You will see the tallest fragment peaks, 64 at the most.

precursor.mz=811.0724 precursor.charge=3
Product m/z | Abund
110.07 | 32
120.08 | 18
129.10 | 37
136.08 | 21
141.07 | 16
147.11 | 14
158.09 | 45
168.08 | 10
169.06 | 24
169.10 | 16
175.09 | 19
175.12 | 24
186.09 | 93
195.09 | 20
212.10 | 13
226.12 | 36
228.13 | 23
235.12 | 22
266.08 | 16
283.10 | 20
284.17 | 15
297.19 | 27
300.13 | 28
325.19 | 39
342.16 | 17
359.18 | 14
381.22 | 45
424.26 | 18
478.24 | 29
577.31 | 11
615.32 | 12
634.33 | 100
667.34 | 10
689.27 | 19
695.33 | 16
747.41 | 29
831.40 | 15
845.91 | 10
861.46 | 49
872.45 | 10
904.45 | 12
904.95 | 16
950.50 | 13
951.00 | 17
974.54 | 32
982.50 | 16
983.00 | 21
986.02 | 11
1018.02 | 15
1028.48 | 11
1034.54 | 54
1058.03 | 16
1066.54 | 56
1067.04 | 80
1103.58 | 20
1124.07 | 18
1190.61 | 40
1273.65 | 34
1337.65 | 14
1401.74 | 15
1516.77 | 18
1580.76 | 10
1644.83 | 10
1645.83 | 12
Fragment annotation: 158.09 = a2; 168.08 = b2-H2O; 169.06 = b2-NH3; 169.10 = internal PA; 175.12 = y1; 186.09 = b2; 212.10 = internal NP; 226.12 = internal PAG; 228.13 = internal VQ; 283.10 = b3-NH3; 300.13 = b3; 325.19 = internal PAGV; 359.18 = y2-H2O; 424.26 = internal PAGVV; 478.24 = y3; 577.31 = y4; 634.33 = y5; 747.41 = y6; 845.91 = y14-H2O++; 861.46 = y7; 872.45 = y15-CH4SO++; 904.45 = y15++; 904.95 = y15++ M+1; 950.50 = y17-CH4SO++; 951.00 = y17-CH4SO++ M+1; 974.54 = y8; 982.50 = y17++; 983.00 = y17++ M+1; 986.02 = y18-CH4SO++; 1018.02 = y18++; 1034.54 = y19-CH4SO++; 1058.03 = y19-NH3++; 1066.54 = y19++; 1067.04 = y19++ M+1; 1103.58 = y9; 1190.61 = y10; 1273.65 = y11-CH4SO; 1337.65 = y11; 1401.74 = y12-CH4SO; 1516.77 = y13-CH4SO; 1580.76 = y13; 1644.83 = y14-CH4SO; 1645.83 = y14-CH4SO M+1
First choice: NANPAGVVQDKM[Oxidation]SELNIGVTW[Oxidation]R
Confidence: 0.75
Other possibilities: anything else - 0.25
Precursor neutral mass: 2430.195 Da

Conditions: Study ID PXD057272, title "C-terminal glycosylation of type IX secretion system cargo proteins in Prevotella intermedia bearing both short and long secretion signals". This sample is of Prevotella intermedia ATCC 25611 = DSM 20706 origin. Sample details: strain: ATCC 25611; medium: brain-heart infusion and tryptic soy broth with hemin, vitamin K and cysteine; time: 24 h growth. The digest was prepared with trypsin. Acquisition was done on Orbitrap Fusion Lumos.